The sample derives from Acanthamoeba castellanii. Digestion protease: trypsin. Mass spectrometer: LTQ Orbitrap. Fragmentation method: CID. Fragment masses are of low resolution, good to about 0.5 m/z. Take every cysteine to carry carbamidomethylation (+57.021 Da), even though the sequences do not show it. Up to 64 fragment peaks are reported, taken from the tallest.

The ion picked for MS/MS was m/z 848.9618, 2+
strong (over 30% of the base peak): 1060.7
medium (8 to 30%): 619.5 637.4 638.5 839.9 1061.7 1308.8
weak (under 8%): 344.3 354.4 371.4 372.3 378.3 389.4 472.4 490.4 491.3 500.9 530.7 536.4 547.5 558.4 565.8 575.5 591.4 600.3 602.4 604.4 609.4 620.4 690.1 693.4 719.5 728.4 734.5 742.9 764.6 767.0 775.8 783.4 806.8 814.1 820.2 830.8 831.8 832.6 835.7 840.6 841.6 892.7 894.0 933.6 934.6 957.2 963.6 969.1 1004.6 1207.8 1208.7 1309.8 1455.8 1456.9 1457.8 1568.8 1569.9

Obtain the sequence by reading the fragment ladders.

The precursor, m/z 848.9618 with charge state 2+, has neutral mass 1695.909 Da.

y series, reading in from the C-terminus, initial value water plus a proton (19.018):
y? 693.4: +674.4 = a gap of unknown composition
y? 764.6: +71.2 = A
y? 835.7: +71.1 = A
y? 892.7: +57.0 = G
y? 963.6: +70.9 = A
y? 1060.7: +97.1 = P
y? 1207.8: +147.1 = F
y? 1308.8: +101.0 = T
y? 1455.8: +147.0 = F
y? 1568.8: +113.0 = L/I
Last y -> MH+ (whole peptide): 128.1 = K/Q

Here is the b series, read from the N-terminus and starting from a proton (1.007):
b? 389.4: +388.4 = a gap of unknown composition
b? 490.4: +101.0 = T
b? 637.4: +147.0 = F
b? 734.5: +97.1 = P
b? 933.6: +199.1 = a gap consistent with A + K/Q
b? 1004.6: +71.0 = A
b? 1208.7: +204.1 = a gap consistent with F + G, or G + M(+15.99)
Remainder from the last b ion to MH+ minus water: 470.2 = a gap of unknown composition

Together the steps give (K/Q)LFTFPAGAA(204.1 Da)(470.2 Da), with each open stretch written as its mass. I and L are not distinguished.

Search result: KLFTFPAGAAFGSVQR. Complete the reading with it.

204.1: FG, 204.090 by calculation
470.2: SVQR, 470.260 by calculation
Total: 1695.910 Da calculated, 1695.909 Da from the precursor.

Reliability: 0.99
Peaks accounted for:
693.4 → y6
764.6 → y7
835.7 → y8
892.7 → y9
963.6 → y10
1060.7 → y11
1207.8 → y12
604.4 → y12++
1308.8 → y13
1455.8 → y14
728.4 → y14++
1568.8 → y15
389.4 → b3
490.4 → b4
637.4 → b5
734.5 → b6
933.6 → b9
1004.6 → b10
1208.7 → b12
719.5 → y14-H2O++
371.4 → b3-H2O
372.3 → b3-NH3
619.5 → b5-H2O
609.4 → a5
839.9 → parent-H2O++
934.6 → b9 isotope
1061.7 → y11 isotope
1309.8 → y13 isotope
1456.9 → y14 isotope
1569.9 → y15 isotope